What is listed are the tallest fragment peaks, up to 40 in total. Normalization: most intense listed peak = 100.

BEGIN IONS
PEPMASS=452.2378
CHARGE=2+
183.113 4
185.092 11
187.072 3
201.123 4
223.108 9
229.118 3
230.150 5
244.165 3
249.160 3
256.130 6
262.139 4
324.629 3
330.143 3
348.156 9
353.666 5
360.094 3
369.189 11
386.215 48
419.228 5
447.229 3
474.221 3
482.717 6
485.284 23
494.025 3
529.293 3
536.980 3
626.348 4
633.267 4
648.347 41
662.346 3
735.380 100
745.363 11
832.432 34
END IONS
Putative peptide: APSYVPNR (firm)
Mods: none
Formula: C40H62N12O12
Calculated monoisotopic mass: 902.4610 Da
Error: +0.0 ppm
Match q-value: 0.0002
Protein: Serine/threonine-protein kinase KIN2 (KIN2, P13186)
Protein's organism: Saccharomyces cerevisiae
Observed mass: 902.461 Da
Stretches of unproven order: P6-R8
Peaks accounted for: 185.092 internal-PS, 256.130 b_3, 330.143 internal-PSY-H2O, 348.156 internal-PSY, 369.189 y_3-NH3, 386.215 y_3, 447.229 internal-PSYV, 485.284 y_4, 648.347 y_5, 735.380 y_6, 832.432 y_7

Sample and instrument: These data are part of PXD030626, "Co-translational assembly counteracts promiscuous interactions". The sample material stems from Saccharomyces cerevisiae. Experimental condition: material: affinity pull-down eluate. The proteins were cleaved with trypsin. Instrument for these spectra: Orbitrap Fusion Lumos. The peak lists were processed by MaxQuant, which moves fragments of known charge to their 1+ m/z.